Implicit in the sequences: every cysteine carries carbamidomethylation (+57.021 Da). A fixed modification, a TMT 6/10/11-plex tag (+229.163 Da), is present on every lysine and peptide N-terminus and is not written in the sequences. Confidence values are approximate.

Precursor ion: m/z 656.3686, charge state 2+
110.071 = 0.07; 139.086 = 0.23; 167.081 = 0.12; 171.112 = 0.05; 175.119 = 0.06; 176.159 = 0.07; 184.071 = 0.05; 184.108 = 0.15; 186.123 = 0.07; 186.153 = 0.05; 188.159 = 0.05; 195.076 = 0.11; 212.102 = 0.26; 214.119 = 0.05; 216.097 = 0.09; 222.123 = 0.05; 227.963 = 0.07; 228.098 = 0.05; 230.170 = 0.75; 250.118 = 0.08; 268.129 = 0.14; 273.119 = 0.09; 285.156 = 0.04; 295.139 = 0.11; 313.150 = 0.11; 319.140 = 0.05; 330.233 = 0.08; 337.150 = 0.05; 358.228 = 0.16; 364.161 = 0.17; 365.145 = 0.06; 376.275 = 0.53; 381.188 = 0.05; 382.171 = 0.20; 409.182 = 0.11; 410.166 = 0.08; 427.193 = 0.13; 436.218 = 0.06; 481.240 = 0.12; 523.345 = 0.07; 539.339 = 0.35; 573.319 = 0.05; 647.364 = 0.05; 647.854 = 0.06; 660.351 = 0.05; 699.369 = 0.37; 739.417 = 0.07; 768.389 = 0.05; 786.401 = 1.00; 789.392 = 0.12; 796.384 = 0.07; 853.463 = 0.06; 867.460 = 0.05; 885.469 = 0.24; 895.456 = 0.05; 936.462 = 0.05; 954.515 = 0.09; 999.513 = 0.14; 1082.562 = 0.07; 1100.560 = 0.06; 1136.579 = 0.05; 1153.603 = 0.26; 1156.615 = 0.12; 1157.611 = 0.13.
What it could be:
- QTNSEFK - 0.99
Chemical formula: C52[13C]8H96N12[15N]2O18; Calculated mass: 1310.7236 Da; Error: -0.7 ppm; Matched intensity: 26%; Bond coverage: 6 of 6; Protein: Uncharacterized protein, isoform H (Dmel\CG7518, Q9VG05); Species: Drosophila melanogaster
Ion assignments: cleaved tag 230.170 | a1 330.233 | b1 358.228 | y1 376.275 | y2 523.345 | b3 573.319 | prec-H2O^2+ 647.364 | prec-NH3^2+ 647.854 | b4 660.351 | y4 739.417 | b5 789.392 | y5 853.463 | b6 936.462 | y6 954.515

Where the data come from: Taxon: Drosophila melanogaster. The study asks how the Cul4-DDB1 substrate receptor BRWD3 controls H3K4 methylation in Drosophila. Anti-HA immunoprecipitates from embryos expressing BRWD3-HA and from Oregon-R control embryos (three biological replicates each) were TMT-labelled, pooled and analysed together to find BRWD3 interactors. The sample: material: embryos; time: 18-24 h after egg laying; extract: anti-HA immunoprecipitation; mixed conditions: BRWD3-HA IP and Oregon-R control IP, 3 replicates each. Digestion: trypsin. Instrument: Orbitrap Fusion (fragmentation by HCD).